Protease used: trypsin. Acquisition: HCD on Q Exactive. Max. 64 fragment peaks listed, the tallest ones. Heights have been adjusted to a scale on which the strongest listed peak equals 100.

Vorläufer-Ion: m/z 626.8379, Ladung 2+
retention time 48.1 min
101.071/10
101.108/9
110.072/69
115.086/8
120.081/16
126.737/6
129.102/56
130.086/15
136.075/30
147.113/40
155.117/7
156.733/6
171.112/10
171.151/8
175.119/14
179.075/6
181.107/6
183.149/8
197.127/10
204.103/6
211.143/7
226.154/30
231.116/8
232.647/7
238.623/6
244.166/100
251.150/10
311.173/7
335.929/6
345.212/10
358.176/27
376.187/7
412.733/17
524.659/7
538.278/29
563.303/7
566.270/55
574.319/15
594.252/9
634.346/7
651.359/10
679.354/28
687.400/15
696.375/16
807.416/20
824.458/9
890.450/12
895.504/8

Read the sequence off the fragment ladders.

Taking the precursor at m/z 626.8379 with its charge of 2+, we get a neutral mass of 1251.661 Da.

y ions in order from the C-terminus, measured from water plus a proton (19.018):
y1 147.113: +128.095 = K
y2 244.166: +97.053 = P
y3 345.212: +101.046 = T
y5 574.319: +229.107 = a gap that could be Q + T
y6 687.400: +113.081 = L/I
y7 824.458: +137.058 = H
y8 895.504: +71.046 = A
How far from the last y ion to MH+? 357.16 = an unread stretch

b ladder, read from the N-terminal end, beginning with a proton (1.007):
b ion 358.176: +357.169 = an unread stretch
b ion 566.270: +208.094 = a gap that could be A + H
b ion 679.354: +113.084 = L/I
b ion 807.416: +128.062 = Q

The complement of y 345.212 lies 101.05 from b 807.416: T

That gives [357.169]AHLQTTPK; these steps do not settle the rest. Leu and Ile weigh the same, so both are written L.

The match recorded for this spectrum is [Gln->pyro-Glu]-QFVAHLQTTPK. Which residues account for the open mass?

357.169: [Gln->pyro-Glu]-QFV, 357.169 by calculation
Total: 1251.661 Da calculated, 1251.661 Da from the precursor.

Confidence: 0.99
Annotation:
Imm-Q: 101.071
Imm-K: 101.108
Imm-H: 110.072
Imm-F: 120.081
y1-H2O: 129.102
y1-NH3: 130.086
y1: 147.113
int. VA: 171.112
y2-H2O: 226.154
a2: 231.116
y2: 244.166
int. HL: 251.150
y3: 345.212
b3: 358.176
y7^2: 412.733
a5: 538.278
b5: 566.270
y5: 574.319
a6: 651.359
b6: 679.354
y6: 687.400
b7: 807.416
y7: 824.458
b8-H2O: 890.450
y8: 895.504